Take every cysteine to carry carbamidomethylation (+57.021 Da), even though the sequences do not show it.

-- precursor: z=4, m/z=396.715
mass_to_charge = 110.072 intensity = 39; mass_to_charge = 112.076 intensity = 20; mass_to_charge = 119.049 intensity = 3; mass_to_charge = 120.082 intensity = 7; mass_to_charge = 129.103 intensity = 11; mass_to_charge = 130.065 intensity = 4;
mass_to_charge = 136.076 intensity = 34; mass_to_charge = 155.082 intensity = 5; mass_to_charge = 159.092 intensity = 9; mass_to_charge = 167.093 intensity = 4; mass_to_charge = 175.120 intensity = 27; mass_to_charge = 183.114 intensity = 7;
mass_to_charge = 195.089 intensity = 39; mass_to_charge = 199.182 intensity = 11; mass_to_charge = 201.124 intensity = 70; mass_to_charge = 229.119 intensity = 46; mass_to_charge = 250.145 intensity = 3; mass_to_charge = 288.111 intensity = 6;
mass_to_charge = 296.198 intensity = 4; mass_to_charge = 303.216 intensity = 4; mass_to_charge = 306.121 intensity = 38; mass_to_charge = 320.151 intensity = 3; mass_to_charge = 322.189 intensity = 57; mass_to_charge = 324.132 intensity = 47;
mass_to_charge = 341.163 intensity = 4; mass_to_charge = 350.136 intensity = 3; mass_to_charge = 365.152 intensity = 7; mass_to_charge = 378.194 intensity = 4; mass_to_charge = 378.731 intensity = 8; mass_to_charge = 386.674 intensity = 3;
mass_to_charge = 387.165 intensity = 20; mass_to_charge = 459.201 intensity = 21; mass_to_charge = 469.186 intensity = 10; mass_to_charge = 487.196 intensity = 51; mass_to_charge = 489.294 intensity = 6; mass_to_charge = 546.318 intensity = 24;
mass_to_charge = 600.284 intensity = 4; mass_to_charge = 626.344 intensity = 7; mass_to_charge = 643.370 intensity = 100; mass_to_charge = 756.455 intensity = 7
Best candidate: HGEYLDLLPGWKR [0.99]
Mods: none | Theoretical neutral mass: 1582.8256 Da | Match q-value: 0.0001 | Source protein: Hydroxylamine oxidoreductase (hao, Q1PX48) | Residues: 495-507 | Organism: Kuenenia stuttgartiensis | Order taken from the database: H1-G2, D6-L7
Peak identities:
- Imm-H, 110.07
- Imm-Y, 136.08
- int(PG), 155.08
- Imm-W, 159.09
- a2+, 167.09
- y1+, 175.12
- b2+, 195.09
- int(LD-CO), 201.12
- int(LD), 229.12
- y2+, 303.22
- b3-H2O+, 306.12
- y5++, 322.19
- b3+, 324.13
- int(PGW), 341.16
- int(GEY), 350.14
- y6++, 378.73
- a4+, 459.20
- b4-H2O+, 469.19
- b4+, 487.20
- y3+, 489.29
- y4+, 546.32
- b5+, 600.28
- y5-NH3+, 626.34
- y5+, 643.37
- y6+, 756.46

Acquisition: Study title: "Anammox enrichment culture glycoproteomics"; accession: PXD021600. The study's record names Candidatus Kuenenia stuttgartensis and Candidatus Brocadia sapporoensis. Conditions of this sample: material: enrichment culture biomass. Protein cleavage by trypsin. Instrument = Q Exactive; fragmentation = HCD.